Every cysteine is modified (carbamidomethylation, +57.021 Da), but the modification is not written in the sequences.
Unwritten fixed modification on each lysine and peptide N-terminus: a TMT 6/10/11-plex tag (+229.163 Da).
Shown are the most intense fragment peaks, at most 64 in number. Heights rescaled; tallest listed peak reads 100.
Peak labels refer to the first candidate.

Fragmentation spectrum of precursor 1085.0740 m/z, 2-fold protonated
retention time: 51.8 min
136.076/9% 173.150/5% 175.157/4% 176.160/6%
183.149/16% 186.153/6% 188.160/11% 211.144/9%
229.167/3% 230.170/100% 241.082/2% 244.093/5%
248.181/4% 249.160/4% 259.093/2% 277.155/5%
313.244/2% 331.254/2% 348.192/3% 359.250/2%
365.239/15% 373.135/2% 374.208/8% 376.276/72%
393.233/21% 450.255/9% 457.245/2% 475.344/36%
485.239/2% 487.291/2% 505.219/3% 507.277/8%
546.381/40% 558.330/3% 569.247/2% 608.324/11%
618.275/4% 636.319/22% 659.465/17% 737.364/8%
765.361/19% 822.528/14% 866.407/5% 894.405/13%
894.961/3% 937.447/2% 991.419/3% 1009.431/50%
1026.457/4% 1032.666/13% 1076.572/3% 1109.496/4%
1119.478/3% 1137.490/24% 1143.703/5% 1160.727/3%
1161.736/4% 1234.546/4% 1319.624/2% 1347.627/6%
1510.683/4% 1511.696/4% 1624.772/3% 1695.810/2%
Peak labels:
376.276: y1
475.344: y2
546.381: y3
659.465: y4
822.528: y5
1032.666: y7
1160.727: y8
393.233: b1
450.255: b2
507.277: b3
636.319: b4
765.361: b5
894.405: b6
1009.431: b7
1137.490: b8
1234.546: b9
1347.627: b10
1510.683: b11
359.250: y1-NH3
1143.703: y8-NH3
991.419: b7-H2O
1119.478: b8-H2O
365.239: a1
608.324: a4
737.364: a5
866.407: a6
1109.496: a8
1319.624: a10
1076.572: p-NH3^2
183.149: internal-PI-CO
211.144: internal-PI
241.082: internal-EE-H2O
244.093: internal-DQ
249.160: internal-IY-CO
259.093: internal-EE
277.155: internal-IY
348.192: internal-YLA
373.135: internal-EDQ
374.208: internal-PIY
487.291: internal-PIYL
558.330: internal-PIYLA
136.076: imm Y
230.170: whole tag
1161.736: y8 isotope
1511.696: b11 isotope
Putative peptide: YGGEEEDQPIYLAVK (99%)
PTMs: only the fixed ones | Formula: C93[13C]8H155N19[15N]2O31 | Theoretical neutral mass: 2168.1407 Da | Matched intensity: 90% | Bond coverage: 14 of 14 | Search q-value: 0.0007 | Protein: Neudesin (Nenf, Q9CQ45) | Position in protein: 54-68 | Protein's organism: Mus musculus

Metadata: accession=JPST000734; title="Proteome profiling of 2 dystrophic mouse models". The sample comes from Mus musculus. Peptides were produced with trypsin as the protease. Instrument and fragmentation method: Q Exactive, HCD.